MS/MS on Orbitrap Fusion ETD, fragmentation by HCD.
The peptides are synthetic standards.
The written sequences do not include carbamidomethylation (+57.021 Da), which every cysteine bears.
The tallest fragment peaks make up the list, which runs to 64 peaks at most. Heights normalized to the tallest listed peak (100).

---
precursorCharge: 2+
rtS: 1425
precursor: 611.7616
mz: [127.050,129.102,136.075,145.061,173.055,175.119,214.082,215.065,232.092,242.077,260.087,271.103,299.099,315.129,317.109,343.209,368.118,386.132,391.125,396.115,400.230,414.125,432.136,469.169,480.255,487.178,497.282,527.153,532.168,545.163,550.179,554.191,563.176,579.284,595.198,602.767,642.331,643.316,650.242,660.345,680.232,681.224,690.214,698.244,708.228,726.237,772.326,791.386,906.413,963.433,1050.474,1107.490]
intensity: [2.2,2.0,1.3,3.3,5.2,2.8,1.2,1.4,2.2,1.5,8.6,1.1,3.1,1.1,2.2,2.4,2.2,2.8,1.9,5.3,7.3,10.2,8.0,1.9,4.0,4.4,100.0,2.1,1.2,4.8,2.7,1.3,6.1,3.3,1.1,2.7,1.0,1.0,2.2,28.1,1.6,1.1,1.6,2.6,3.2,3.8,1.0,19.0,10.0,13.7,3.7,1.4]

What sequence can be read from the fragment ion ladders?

A neutral mass of 1221.509 Da follows from the precursor at m/z 611.7616 with charge 2+.

y fragments, read from the C-terminus, starting with one water and one proton (19.018):
y1 175.119: +156.101 = R
y3 343.209: +168.090 = a gap consistent with A + P
y4 400.230: +57.021 = G
y5 497.282: +97.052 = P
y6 660.345: +163.063 = Y
y7 791.386: +131.041 = M
y8 906.413: +115.027 = D
y9 963.433: +57.020 = G
y10 1050.474: +87.041 = S
y11 1107.490: +57.016 = G
MH+ minus the last y ion: 115.03 = maybe D

b series from the N-terminal end, starting value H+ (1.007):
b2 173.055: +172.048 = a gap consistent with D + G
b3 260.087: +87.032 = S
b4 317.109: +57.022 = G
b5 432.136: +115.027 = D
b6 563.176: +131.040 = M
b7 726.237: +163.061 = Y

Reading, N- to C-terminus: <gap 115.03>GSGDMYPG<gap 168.090>R (unresolved stretches are given as masses).

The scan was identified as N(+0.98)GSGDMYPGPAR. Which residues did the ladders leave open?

N(+0.98) accounts for the 115.03 gap (calc. 115.027).
PA accounts for the 168.090 gap (calc. 168.090).
Peptide mass: 1221.508 Da (calculated).

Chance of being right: 99%
Peaks accounted for:
ion	m/z
immonium Y	136.075
a2	145.061
b2	173.055
y1	175.119
a3	232.092
b3-H2O	242.077
b3	260.087
b4-H2O	299.099
b4	317.109
y3	343.209
int SGDM	391.125
y4	400.230
b5-H2O	414.125
b5	432.136
y5-NH3	480.255
y5	497.282
b6-H2O	545.163
b6	563.176
y6-NH3	643.316
y6	660.345
a7	698.244
b7-H2O	708.228
b7	726.237
y7	791.386
y8	906.413
y9	963.433
y10	1050.474
y11	1107.490